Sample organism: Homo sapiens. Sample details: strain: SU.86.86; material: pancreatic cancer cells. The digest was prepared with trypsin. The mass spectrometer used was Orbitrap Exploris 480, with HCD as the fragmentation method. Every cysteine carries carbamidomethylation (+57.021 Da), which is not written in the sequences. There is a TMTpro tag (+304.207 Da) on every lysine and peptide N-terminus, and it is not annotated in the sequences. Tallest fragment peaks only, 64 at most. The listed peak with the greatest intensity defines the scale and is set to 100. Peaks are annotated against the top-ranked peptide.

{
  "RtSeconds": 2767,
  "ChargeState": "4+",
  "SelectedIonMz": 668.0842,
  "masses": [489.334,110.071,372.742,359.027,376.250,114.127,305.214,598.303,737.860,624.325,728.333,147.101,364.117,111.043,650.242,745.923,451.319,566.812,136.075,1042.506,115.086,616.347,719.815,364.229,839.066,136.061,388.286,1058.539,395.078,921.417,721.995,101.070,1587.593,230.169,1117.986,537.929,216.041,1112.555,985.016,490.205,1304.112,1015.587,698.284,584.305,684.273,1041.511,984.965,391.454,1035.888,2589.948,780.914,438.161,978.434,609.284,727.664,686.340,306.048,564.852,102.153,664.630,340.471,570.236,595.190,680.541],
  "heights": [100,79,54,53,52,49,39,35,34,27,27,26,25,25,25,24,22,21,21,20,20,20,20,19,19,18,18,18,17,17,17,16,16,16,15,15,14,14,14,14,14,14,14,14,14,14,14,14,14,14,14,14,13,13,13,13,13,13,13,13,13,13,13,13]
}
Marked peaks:
- 451.319: y1+ +K
- 372.742: y3++ +HR
- 566.812: y6++ +MQE
- 616.347: y7++ +V
- 737.860: y8++ +Y[Phospho]
- 537.929: y9+++ +H
- 921.417: y11++ +DD
- 978.434: y12++ +N
- 727.664: y14+++ +PQ
- 376.250: b1+ +A
- 489.334: b2+ +L
- 1058.539: b7+
- 598.303: b8++ +H
- 719.815: b9++ +Y[Phospho]
- 364.229: y3-NH3++
- 1041.511: b7-NH3+
- 595.190: internal-DHY[Phospho]V
- 101.070: immonium Q
- 110.071: immonium H
- 136.075: immonium Y
- 216.041: immonium Y(ph)
- 305.214: cleaved tag
Best match: ALPQNDDHY[Phospho]VMQEHRK [confident]
PTMs: phosphorylation on Y9
Elemental formula: C100[13C]14H180N29[15N]4O36PS
Theoretical neutral mass: 2668.3078 Da
Explained intensity: 46%
Protein: Activated CDC42 kinase 1 (TNK2, Q07912)
Protein positions: 276-291
Measured neutral mass: 2668.308 Da
Order taken from the database: P3-Q4, M11-E13, H14-R15